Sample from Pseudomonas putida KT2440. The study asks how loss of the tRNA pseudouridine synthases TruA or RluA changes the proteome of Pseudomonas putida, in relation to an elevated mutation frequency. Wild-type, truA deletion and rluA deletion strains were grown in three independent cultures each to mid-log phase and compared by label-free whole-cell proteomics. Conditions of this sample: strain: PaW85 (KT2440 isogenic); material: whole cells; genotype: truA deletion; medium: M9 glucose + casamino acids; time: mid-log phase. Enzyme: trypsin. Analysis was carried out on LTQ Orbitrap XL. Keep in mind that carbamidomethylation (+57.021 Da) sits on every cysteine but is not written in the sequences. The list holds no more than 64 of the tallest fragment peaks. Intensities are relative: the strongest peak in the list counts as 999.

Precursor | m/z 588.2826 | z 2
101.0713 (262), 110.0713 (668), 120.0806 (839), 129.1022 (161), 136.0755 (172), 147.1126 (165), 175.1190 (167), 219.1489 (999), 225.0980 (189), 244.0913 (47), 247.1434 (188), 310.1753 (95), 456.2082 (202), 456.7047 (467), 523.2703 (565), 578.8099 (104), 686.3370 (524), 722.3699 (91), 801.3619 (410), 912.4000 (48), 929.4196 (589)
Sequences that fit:
1. FVQDYPNHR, probability 0.99
Modified residues: none
Monoisotopic mass: 1174.5520 Da
Error: -1.1 ppm
Cleavages seen: 5 of 8
Observed mass: 1174.551 Da
Stretches of unproven order: F1-V2, P6-H8
Peak identities: y1 175.1190; y4 523.2703; y5 686.3370; y6 801.3619; y7 929.4196; b2 247.1434; y7-NH3 912.4000; y7-H2O²⁺ 456.2082; y7-NH3²⁺ 456.7047; a2 219.1489; internal QD 244.0913; imm. Q 101.0713; imm. H 110.0713; imm. F 120.0806; imm. Y 136.0755